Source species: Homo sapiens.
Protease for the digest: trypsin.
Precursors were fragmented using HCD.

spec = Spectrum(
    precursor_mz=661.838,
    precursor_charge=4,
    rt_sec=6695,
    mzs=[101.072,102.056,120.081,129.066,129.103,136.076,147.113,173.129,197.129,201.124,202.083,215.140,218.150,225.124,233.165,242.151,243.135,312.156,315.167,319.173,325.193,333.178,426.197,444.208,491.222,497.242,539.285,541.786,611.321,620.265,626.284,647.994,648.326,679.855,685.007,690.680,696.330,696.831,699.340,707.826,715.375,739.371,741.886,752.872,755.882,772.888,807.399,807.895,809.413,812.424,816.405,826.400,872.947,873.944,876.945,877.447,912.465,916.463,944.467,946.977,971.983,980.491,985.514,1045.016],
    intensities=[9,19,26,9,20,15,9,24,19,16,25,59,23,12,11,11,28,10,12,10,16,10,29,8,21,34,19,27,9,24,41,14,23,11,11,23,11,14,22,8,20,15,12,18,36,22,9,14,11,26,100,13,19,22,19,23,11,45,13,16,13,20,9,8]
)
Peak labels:
101.07 a1
102.06 immonium E
129.10 y1-H2O
147.11 y1
201.12 y2-NH3
218.15 y2
225.12 b2-NH3
242.15 b2
312.16 b3-NH3
315.17 y3-H2O
333.18 y3
426.20 b4-NH3
444.21 int SNLQ[+0.9840]
539.29 b5-NH3
679.86 y12^2
715.38 y13^2
772.89 y14^2
807.40 y15-H2O^2
807.90 y15-NH3^2
816.41 y15^2
872.95 y16^2
916.46 y17^2
971.98 y18-NH3^2
980.49 y18^2
1045.02 y19^2
Putative peptide: QISNLQ[+0.9840]QSISDAEQRGENALKDAK (confidence 35%); QISN[+0.9840]LQQSISDAEQRGENALKDAK (confidence 35%); Q[+0.9840]ISNLQQSISDAEQRGENALKDAK (confidence 20%)
Taxon: Homo sapiens